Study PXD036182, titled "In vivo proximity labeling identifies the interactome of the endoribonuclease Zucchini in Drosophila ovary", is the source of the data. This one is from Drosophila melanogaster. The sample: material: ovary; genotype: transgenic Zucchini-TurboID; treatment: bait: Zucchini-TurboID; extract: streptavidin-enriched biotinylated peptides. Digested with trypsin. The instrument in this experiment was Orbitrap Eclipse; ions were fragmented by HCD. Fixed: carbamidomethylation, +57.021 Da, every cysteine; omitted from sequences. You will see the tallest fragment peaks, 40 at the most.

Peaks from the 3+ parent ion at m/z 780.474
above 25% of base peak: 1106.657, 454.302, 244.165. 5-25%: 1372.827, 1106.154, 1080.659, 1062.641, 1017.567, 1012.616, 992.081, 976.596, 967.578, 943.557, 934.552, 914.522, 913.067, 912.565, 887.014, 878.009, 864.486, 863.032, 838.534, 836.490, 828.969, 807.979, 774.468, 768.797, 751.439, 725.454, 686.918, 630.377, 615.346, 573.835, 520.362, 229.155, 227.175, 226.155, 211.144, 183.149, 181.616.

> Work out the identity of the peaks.
y2 +PK	244.165
y4 +PL	454.302
y7 +GTI	725.454
y8 +I	838.534
y9 +E	967.578
y10 +I	1080.659
y15(2+)	863.032
y16(2+) +V	912.565
y17(2+) +Q	976.596
y19(2+) +TA	1062.641
y20(2+) +S	1106.154
b6	615.346
b10(2+)	573.835
b11(2+) +L	630.377
b12 +I	1372.827
b12(2+)	686.918
b13(2+) +E	751.439
b14(2+) +I	807.979
b15(2+) +G	836.490
b16(2+) +T	887.014
b17(2+) +I	943.557
b18(2+) +P	992.081
y2-H2O	226.155
b16-H2O(2+)	878.009
b17-H2O(2+)	934.552
parent-H2O(3+)	774.468
int. IP-CO	183.149
int. IP	211.144
int. LI	227.175
y16(2+) M+1	913.067
y20(2+) M+1	1106.657

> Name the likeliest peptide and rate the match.
KSTAQVVLRYLIEIGTIPLPK
Confidence: confident, 99%
Could also be: n/a

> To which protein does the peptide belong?
IP10737p (BcDNA:GH10614, Q4V403), residues 246 to 266; it is shared, with other genes numbering 1.